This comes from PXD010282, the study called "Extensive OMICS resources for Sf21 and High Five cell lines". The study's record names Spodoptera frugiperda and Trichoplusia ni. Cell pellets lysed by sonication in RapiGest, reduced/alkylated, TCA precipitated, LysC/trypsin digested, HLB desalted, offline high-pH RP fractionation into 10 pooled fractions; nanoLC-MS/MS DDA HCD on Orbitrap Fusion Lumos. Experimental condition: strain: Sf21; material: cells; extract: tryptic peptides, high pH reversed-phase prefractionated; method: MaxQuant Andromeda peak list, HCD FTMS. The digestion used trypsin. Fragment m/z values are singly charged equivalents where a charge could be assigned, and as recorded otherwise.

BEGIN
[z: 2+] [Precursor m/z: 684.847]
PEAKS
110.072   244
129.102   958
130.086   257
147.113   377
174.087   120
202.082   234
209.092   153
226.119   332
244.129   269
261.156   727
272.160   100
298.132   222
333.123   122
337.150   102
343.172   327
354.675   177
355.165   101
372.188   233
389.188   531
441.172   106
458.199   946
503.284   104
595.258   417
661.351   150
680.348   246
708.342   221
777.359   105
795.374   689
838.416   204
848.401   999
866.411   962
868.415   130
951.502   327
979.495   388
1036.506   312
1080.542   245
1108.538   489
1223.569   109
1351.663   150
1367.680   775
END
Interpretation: RADDHISALENK (confidence 0.99)
Modifications: none | Elemental formula: C56H93N19O21 | Intensity explained: 79% | Backbone bonds with an ion: 9 of 11 | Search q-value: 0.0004 | Protein: Probable prefoldin subunit 6 (LOC118269673, A0A2H1VTU6) | Protein positions: 89-100 | Organism: Spodoptera frugiperda | Order taken from the database: R1-D3
Peak identities:
- 110.072: imm(H)
- 129.102: y(1)-H2O
- 130.086: y(1)-NH3
- 147.113: y(1)
- 244.129: y(2)-NH3
- 261.156: y(2)
- 272.160: ISA internal
- 343.172: b(3)
- 354.675: b(6)++
- 372.188: y(3)-H2O
- 389.188: b(7)-H2O++
- 441.172: b(4)-NH3
- 458.199: b(4)
- 503.284: y(4)
- 595.258: b(5)
- 661.351: y(6)
- 680.348: a(6)
- 708.342: b(6)
- 777.359: b(7)-H2O
- 795.374: b(7)
- 838.416: a(8)
- 848.401: b(8)-H2O
- 866.411: b(8)
- 951.502: a(9)
- 979.495: b(9)
- 1080.542: a(10)
- 1108.538: b(10)